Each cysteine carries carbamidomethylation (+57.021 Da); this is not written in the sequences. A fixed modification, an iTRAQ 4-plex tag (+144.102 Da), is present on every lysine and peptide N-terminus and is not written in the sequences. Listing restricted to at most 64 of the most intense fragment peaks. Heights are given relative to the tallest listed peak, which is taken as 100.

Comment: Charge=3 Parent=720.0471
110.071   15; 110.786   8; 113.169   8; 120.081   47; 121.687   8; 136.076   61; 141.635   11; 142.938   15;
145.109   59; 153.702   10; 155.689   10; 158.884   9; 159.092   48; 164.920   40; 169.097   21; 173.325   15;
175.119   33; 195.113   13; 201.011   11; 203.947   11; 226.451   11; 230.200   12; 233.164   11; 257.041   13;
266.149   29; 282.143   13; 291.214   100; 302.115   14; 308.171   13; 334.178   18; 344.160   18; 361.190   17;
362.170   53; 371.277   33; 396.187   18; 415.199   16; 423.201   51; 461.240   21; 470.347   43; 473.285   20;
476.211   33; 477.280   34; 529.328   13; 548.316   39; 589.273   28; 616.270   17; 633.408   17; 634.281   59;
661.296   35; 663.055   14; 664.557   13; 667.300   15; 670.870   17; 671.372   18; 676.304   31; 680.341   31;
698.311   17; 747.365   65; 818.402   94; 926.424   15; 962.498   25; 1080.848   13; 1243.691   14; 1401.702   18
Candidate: ESDTGLAPPALWDLAADK [0.99]
Modifications: only the fixed ones
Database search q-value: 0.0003
Source protein: 26S proteasome regulatory subunit 7 (Psmc2, P46471)
Annotated peaks: y1 = 291.214, y3 = 477.280, y4 = 548.316, y10 = 1243.691, y11^2+ = 670.870, b3 = 476.211, b5 = 634.281, b6 = 747.365, b7 = 818.402, y2-17^2+ = 195.113, y4-17^2+ = 266.149, b5-18 = 616.270, internal-LWD = 415.199, internal-PPALWD = 680.341, Imm-W = 159.092, intact tag = 145.109, y11^2+ M+1 = 671.372

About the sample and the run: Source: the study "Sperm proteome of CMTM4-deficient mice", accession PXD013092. Origin (species): Mus musculus. Sample details: material: sperm; itraq mix: Cmtm4 knockout and wild type. Digestion protease: trypsin. Recorded on Q Exactive.